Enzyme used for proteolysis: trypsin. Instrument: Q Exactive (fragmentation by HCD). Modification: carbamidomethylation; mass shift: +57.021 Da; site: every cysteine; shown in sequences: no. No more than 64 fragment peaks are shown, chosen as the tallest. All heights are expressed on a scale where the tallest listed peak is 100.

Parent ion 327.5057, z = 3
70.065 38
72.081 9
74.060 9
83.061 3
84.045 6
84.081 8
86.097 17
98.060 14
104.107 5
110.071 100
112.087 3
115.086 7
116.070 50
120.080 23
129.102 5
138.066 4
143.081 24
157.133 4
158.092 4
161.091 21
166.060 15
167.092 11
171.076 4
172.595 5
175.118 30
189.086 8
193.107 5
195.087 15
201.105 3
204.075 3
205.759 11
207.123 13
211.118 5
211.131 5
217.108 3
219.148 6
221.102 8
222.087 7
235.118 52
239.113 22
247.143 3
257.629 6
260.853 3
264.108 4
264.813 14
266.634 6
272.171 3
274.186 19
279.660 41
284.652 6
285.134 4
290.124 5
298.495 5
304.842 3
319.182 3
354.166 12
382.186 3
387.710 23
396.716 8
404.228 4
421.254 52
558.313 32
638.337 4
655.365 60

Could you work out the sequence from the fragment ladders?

Precursor record: m/z 327.5057 | charge 3+ | neutral mass 979.495 Da.

The y ions, taken from the C-terminus, build up from water plus a proton (19.018):
y1 175.118: +156.100 = R
y2 274.186: +99.068 = V
y3 421.254: +147.068 = F
y4 558.313: +137.059 = H
y5 655.365: +97.052 = P
Last y ion to whole peptide (MH+): 325.14 = residues not identified by this step

Sequence with mass gaps: <gap 325.14>PHFVR.

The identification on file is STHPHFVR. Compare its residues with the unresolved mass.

The gap of 325.14 is STH, calculated 325.139.
The whole peptide comes to 979.499 Da, against 979.495 measured.

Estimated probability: 99%
Fragment matches:
Imm-H	110.071
y5	655.365
y3	421.254
internal-HP	235.118
y4^2+	279.660
Imm-P	70.065
y4	558.313
y1	175.118
Imm-F	120.080
internal-TH	239.113
a2	161.091
y2	274.186
y6^3+	264.813
internal-HP-CO	207.123
b6^2+	354.166
Imm-T	74.060
Imm-V	72.081
y6^2+	396.716
internal-TH-H2O	221.102
b2	189.086
internal-FV-CO	219.148
y3^2+	211.131
internal-TH-CO	211.118
y7^3+	298.495
internal-HF	285.134
y5-NH3	638.337
y3-NH3	404.228
b2-H2O	171.076
y1-NH3	158.092
Imm-R-NH3	112.087
internal-PHF	382.186
internal-FV	247.143